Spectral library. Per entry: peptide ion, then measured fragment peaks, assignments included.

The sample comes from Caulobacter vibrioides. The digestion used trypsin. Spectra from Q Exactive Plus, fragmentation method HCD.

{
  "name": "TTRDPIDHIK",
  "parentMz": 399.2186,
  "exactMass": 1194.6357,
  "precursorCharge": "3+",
  "Mz": [84.0450, 84.0815, 86.0971, 110.0717, 115.0867, 120.0809, 129.1024, 130.0864, 143.1176, 147.1127, 175.1194, 183.1501, 185.1650, 199.1315, 223.1553, 228.6137, 235.0822, 237.6183, 242.1859, 251.1487, 253.0931, 260.1962, 286.1452, 328.6896, 348.1665, 359.2014, 361.7138, 366.1775, 373.1839, 397.2532, 402.2451, 418.2066, 456.2179, 474.2309, 492.2540, 512.2807, 540.7637, 548.3015, 549.2753, 571.2821, 698.3423, 804.1531, 815.3961],
  "RelativeIntensity": [22, 34, 100, 42, 6, 9, 45, 36, 22, 22, 5, 6, 10, 5, 5, 6, 5, 32, 5, 8, 48, 18, 6, 16, 5, 6, 8, 29, 7, 21, 6, 8, 8, 53, 6, 33, 7, 7, 5, 26, 9, 6, 7],
  "ion": ["", "Imm-K-NH3", "Imm-L/I", "Imm-H", "", "", "y1-H2O", "y1-NH3", "", "y1", "", "", "", "y3++", "internal HI-CO", "b4-H2O++", "", "b4++", "y2-H2O", "internal HI", "internal DH", "y2", "b5++", "", "", "b3", "y6++", "internal IDH", "internal TRD", "y3", "", "", "b4-H2O", "b4", "", "y4", "", "", "", "b5", "", "", ""]
}
How sure: high, 99%

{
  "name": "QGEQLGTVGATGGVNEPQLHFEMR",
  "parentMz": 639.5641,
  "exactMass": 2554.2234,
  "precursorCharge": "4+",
  "Mz": [186.0878, 193.0983, 212.1036, 214.1188, 216.0977, 226.0827, 226.1185, 230.1141, 240.0973, 244.0934, 269.1249, 287.1707, 297.1208, 298.1026, 306.1590, 315.1299, 315.1663, 348.6678, 357.2133, 357.6727, 360.1641, 375.2000, 384.2028, 398.2041, 412.1814, 426.1609, 435.2013, 435.7215, 443.1884, 457.2025, 527.2606, 529.2667, 539.2471, 556.2706, 582.2711, 584.7825, 595.2782, 613.2960, 650.8096, 678.3201, 679.3102, 696.3336, 697.3268, 700.3420, 714.3388, 719.3317, 720.3233, 728.8526, 757.3653, 757.8668, 795.3962, 799.3888, 807.8820, 832.4104, 834.4038, 852.4160, 862.9177, 863.4070, 870.4269, 871.9164, 960.4766, 1057.5247, 1186.5636, 1300.6083],
  "RelativeIntensity": [4, 7, 10, 11, 17, 8, 18, 4, 8, 12, 4, 8, 4, 9, 36, 21, 9, 5, 5, 5, 8, 5, 8, 11, 8, 24, 13, 8, 10, 5, 9, 58, 15, 5, 30, 16, 7, 5, 24, 9, 11, 37, 13, 8, 18, 35, 16, 14, 27, 28, 9, 4, 14, 23, 8, 9, 15, 15, 12, 12, 7, 100, 10, 18],
  "ion": ["b2", "", "internal GAT-H2O", "internal VN", "internal TGG", "internal NE-H2O", "internal PQ", "internal GAT", "", "internal NE", "", "", "b3-H2O", "b3-NH3", "y2", "b3", "internal GTVG", "", "", "", "y5++", "", "", "", "", "b4-NH3", "y3", "", "b4", "", "internal LHFE", "y8++", "b5-NH3", "b5", "y4", "y9-H2O++", "b6-H2O", "b6", "y10++", "", "", "b7-H2O", "", "y11++", "b7", "y5", "", "y12++", "y13++", "y13++ isotope", "b8-H2O", "", "y14++", "y6", "y15-H2O++", "b9-H2O", "y16-H2O++", "y16-NH3++", "b9", "y16++", "y7", "y8", "y9", "y10"]
}
How sure: high, 99%

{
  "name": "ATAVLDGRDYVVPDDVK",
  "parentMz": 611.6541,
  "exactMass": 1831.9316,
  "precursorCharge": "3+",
  "Mz": [129.0651, 129.1022, 130.0860, 143.1178, 145.0975, 147.1127, 155.0816, 171.1114, 173.0921, 175.1201, 181.0969, 213.0868, 218.8568, 226.1192, 239.0950, 240.0949, 244.1284, 246.1810, 285.0100, 299.0623, 300.0619, 313.1863, 315.2021, 328.1129, 329.1121, 355.0691, 356.0705, 357.0685, 361.2076, 399.1887, 427.1800, 573.2865, 631.8223, 672.3522, 689.3311, 745.8777, 770.9589, 795.4092, 814.4625, 830.9263, 831.4304, 918.4597, 1088.5726, 1245.5751, 1344.6337, 1416.6863],
  "RelativeIntensity": [9, 49, 34, 13, 68, 52, 81, 14, 60, 9, 12, 10, 10, 92, 32, 18, 11, 70, 12, 12, 13, 16, 12, 64, 9, 85, 94, 62, 17, 12, 14, 100, 31, 17, 14, 60, 10, 30, 10, 14, 36, 25, 43, 15, 14, 12],
  "ion": ["", "y1-H2O", "y1-NH3", "internal AV-CO", "a2", "y1", "b2-H2O", "internal AV", "b2", "", "", "internal PD", "", "b3-H2O", "", "", "b3", "y2", "", "", "", "", "", "internal PDD", "", "", "", "", "y3", "", "internal VPDD", "y5", "y11++", "y6", "y12++", "y13++", "", "y14++", "", "y15++", "", "", "", "", "", ""]
}
How sure: high, 99%